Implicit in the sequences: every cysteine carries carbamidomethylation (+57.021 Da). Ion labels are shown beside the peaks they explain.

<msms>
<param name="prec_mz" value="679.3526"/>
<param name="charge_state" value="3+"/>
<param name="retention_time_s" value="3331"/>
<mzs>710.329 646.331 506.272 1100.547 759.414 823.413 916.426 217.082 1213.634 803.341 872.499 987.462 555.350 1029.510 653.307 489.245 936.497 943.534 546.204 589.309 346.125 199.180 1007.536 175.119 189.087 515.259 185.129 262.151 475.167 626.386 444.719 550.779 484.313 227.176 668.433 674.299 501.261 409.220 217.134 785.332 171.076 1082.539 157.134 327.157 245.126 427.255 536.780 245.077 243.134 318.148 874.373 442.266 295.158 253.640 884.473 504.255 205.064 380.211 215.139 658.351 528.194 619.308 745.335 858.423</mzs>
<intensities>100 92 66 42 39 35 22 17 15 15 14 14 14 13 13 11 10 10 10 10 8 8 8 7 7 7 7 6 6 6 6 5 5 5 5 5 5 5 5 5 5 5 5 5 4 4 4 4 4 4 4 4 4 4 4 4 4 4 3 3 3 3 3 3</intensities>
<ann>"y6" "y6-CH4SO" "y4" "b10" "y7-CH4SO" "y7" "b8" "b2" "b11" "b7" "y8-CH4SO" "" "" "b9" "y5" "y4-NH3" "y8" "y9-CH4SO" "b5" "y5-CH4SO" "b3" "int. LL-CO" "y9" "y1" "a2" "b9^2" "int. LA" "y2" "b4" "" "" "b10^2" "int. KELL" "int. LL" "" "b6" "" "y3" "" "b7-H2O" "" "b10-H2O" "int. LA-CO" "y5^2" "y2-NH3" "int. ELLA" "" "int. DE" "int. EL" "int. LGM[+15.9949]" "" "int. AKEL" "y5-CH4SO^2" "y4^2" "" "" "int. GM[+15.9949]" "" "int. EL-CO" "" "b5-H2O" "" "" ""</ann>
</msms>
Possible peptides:
1) TDEEAKELLALLGM[+15.9949]PFSR (very strong, 99%)
Cleavages seen: 16 of 17
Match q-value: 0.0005
Taxon: Thermoclostridium stercorarium

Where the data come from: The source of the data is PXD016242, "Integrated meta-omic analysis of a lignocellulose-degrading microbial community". The sample: organism: SEM1b microbial consortium (Ruminiclostridium thermocellum, Coprothermobacter proteolyticus, Methanothermobacter thermautotrophicus and others); material: cells from culture; medium: spruce cellulose medium; time: 13 h. Digestion enzyme: trypsin. The measurements used Q Exactive as the mass spectrometer and HCD for fragmentation.